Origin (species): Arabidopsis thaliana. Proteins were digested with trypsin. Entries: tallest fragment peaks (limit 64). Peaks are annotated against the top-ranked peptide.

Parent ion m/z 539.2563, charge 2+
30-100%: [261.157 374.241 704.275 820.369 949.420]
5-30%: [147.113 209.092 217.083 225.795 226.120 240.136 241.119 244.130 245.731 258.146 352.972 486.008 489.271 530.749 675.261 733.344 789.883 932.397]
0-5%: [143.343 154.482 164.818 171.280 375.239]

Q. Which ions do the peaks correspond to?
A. 147.113 is y1 | 217.083 is internal ES | 240.136 is b2-H2O | 241.119 is b2-NH3 | 244.130 is y2-NH3 | 258.146 is b2 | 261.157 is y2 | 374.241 is y3 | 489.271 is y4 | 530.749 is parent-NH3 2+ | 704.275 is b6 | 733.344 is y6 | 820.369 is y7 | 932.397 is y8-NH3 | 949.420 is y8

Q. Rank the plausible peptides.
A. KESEDDLNK
Chance of being right: 99%

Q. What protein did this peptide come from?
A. Protein BASIC PENTACYSTEINE6 (BPC6, Q8L999), residues 195 to 203 (not unique: other genes encoding it, 1).